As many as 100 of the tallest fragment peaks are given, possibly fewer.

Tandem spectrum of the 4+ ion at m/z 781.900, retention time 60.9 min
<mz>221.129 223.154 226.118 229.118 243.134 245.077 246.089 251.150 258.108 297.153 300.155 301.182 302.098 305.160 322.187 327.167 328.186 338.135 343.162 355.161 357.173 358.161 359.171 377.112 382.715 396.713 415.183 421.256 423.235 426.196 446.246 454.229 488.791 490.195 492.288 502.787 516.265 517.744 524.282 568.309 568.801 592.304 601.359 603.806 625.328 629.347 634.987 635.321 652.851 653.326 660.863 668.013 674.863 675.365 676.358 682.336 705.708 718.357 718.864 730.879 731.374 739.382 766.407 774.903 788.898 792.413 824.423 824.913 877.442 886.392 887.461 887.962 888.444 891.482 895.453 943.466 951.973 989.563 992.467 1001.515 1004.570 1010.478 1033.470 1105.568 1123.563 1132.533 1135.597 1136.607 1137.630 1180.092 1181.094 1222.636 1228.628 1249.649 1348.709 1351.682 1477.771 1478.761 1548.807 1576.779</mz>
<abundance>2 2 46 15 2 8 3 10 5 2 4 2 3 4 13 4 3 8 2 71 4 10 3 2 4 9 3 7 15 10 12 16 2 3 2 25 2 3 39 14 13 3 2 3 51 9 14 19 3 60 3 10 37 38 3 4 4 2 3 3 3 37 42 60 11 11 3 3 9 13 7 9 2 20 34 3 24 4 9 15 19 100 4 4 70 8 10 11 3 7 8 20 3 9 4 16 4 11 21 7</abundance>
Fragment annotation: 322.187 y2, 423.235 y3, 524.282 y4, 653.326 y5, 327.167 y5^2, 766.407 y6, 895.453 y7, 1010.478 y8, 1123.563 y9, 1222.636 y10, 1351.682 y11, 1576.779 y13, 788.898 y13^2, 824.423 y14^2, 251.150 b2, 421.256 b3, 492.288 b4, 629.347 b5, 792.413 b6, 396.713 b6^2, 891.482 b7, 446.246 b7^2, 1004.570 b8, 502.787 b8^2, 1135.597 b9, 568.309 b9^2, 1249.649 b10, 625.328 b10^2, 1348.709 b11, 674.863 b11^2, 1477.771 b12, 739.382 b12^2, 1548.807 b13, 774.903 b13^2, 887.461 b15^2, 951.973 b16^2, 634.987 b16^3, 1001.515 b17^2, 668.013 b17^3, 705.708 b18^3, 1180.092 b20^2, 305.160 y2-NH3, 635.321 y5-H2O, 877.442 y7-H2O, 992.467 y8-H2O, 1105.568 y9-H2O, 731.374 y12-H2O^2, 730.879 b12-NH3^2, 943.466 b16-NH3^2, 223.154 a2, 601.359 a5, 226.118 PQ internal, 229.118 VE internal, 243.134 EL internal, 245.077 DE internal, 246.089 MN internal, 258.108 QE internal, 300.155 VEA internal, 328.186 VID internal, 343.162 NVE internal, 355.161 PQE internal, 358.161 IDE internal, 426.196 EAPQ internal, 454.229 PQEV internal, 516.265 HK(+42.01)AH internal, 682.336 PQEVID internal, 675.365 b11^2 M+1, 887.962 b15^2 M+1, 1136.607 b9 M+1
Candidate peptides: {"LHK(+42.01)AHYVLMNVEAPQEVIDELETTFR": "90%"}
PTMs: acetylation on K3
Molecular formula: C140H218N36O43S
Theoretical neutral mass: 3123.5699 Da
Order not shown by the fragments: L1-H2, P14-Q15, F25-R26

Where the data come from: Recorded for this sample: method: data-dependent acquisition. Enzyme used for proteolysis: trypsin. The peptide ions were fragmented by HCD.